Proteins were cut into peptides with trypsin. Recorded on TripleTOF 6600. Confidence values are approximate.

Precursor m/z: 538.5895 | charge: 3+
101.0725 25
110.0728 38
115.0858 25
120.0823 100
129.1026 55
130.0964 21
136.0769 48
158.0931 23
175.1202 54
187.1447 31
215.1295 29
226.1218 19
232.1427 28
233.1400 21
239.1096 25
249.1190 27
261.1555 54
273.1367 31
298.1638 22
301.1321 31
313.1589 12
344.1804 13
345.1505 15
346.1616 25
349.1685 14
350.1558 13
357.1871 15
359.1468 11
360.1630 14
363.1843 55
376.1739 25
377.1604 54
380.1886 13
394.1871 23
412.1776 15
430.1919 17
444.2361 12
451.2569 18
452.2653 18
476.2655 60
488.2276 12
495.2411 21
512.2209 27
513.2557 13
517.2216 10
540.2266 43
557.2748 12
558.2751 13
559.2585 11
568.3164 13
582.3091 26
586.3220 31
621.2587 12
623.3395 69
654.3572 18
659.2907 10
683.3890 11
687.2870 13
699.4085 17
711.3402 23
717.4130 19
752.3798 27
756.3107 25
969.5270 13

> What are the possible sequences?
QQHYFSAEFLMGR (0.99)

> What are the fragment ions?
101.0725 [a1], 110.0728 [imm. H], 120.0823 [imm. F], 136.0769 [imm. Y], 158.0931 [y1-NH3], 175.1202 [y1], 232.1427 [y2], 273.1367 [internal HY-CO], 301.1321 [internal HY], 346.1616 [y3-NH3], 363.1843 [y3], 376.1739 [b3-H2O], 377.1604 [b3-NH3], 394.1871 [b3], 476.2655 [y4], 540.2266 [b4-NH3], 623.3395 [y5], 752.3798 [y6]

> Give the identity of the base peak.
The ion observed at m/z 120.0823 is imm. F. It represents the immonium ion of phenylalanine.

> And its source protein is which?
Alpha-1,4 glucan phosphorylase (Cgl1308, Q8NQW4), residues 74 to 86.